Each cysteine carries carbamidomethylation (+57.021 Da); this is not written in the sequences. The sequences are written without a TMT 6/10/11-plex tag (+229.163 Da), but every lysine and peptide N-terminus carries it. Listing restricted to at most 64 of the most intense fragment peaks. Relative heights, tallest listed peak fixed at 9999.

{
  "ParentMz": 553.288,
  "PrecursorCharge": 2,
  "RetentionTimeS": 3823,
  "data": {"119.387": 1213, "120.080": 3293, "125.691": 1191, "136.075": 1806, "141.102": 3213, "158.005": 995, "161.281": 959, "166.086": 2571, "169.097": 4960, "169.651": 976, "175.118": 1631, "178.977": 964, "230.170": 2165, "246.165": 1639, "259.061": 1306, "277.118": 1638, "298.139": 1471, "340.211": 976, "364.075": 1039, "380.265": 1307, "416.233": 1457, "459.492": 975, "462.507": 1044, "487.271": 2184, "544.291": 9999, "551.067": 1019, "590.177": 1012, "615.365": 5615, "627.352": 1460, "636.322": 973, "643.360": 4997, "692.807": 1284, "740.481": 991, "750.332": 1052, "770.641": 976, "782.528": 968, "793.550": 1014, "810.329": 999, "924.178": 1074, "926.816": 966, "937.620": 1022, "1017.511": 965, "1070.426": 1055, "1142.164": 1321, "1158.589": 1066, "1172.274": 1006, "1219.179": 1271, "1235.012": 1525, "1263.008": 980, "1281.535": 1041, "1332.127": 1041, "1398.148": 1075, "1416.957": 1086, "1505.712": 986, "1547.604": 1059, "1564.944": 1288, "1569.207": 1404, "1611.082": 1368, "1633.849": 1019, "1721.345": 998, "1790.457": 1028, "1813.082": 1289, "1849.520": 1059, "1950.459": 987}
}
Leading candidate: GEAGVPAEF
Reliability: very strong
Mods: only the fixed ones | Chemical formula: C47[13C]4H77N10[15N]O16 | Calculated mass: 1104.5654 Da | Intensity explained: 35% | Bonds covered: 5 of 8 | Source protein: Filamin-B (FLNB, O75369) | Location: 2206-2214 | Organism: Homo sapiens | Neutral mass: 1104.561 Da | Specificity: one end was not made by the enzyme
Fragment assignments:
ion	m/z
b4	544.291
a5	615.365
b5	643.360
imm(F)	120.080
y1	166.086
b3	487.271
whole tag	230.170
y2-18	277.118
int. PAE	298.139
b2	416.233

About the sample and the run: The sample comes from Homo sapiens. Enzyme used for proteolysis: trypsin. Acquisition details: instrument Orbitrap Fusion, fragmentation HCD.